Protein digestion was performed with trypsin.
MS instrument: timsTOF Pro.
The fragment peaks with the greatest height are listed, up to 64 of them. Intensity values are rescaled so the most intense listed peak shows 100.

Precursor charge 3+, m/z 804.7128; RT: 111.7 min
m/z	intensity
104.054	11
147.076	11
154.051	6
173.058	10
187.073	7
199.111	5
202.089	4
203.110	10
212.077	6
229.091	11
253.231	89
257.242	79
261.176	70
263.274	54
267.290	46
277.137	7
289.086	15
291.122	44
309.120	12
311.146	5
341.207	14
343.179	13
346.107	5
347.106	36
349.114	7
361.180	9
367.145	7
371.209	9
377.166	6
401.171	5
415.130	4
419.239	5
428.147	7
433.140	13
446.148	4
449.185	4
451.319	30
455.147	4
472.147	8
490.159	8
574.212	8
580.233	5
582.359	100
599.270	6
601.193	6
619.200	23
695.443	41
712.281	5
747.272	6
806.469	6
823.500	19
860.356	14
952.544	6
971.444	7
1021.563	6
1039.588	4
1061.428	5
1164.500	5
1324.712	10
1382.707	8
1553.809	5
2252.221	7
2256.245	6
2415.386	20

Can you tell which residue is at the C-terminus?
Lysine, i.e. K.

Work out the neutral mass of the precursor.
That works out to 2411.117 Da: (m/z − 1.00728) × 3.

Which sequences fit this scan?
(+42.01)-MDGSGEQLGGGGPTSSEQIMK(+304.21) (confidence 0.99)

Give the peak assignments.
451.319 (y1), 582.359 (y2), 695.443 (y3), 823.500 (y4), 952.544 (y5), 1039.588 (y6), 1324.712 (y9), 289.086 (b2), 346.107 (b3), 433.140 (b4), 490.159 (b5), 619.200 (b6), 747.272 (b7), 860.356 (b8), 806.469 (y4-NH3), 1021.563 (y6-H2O), 415.130 (b4-H2O), 472.147 (b5-H2O), 601.193 (b6-H2O), 229.091 (internal GGGG), 104.054 (imm. M)

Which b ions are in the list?
b2, b3, b4, b5, b6, b7 and b8.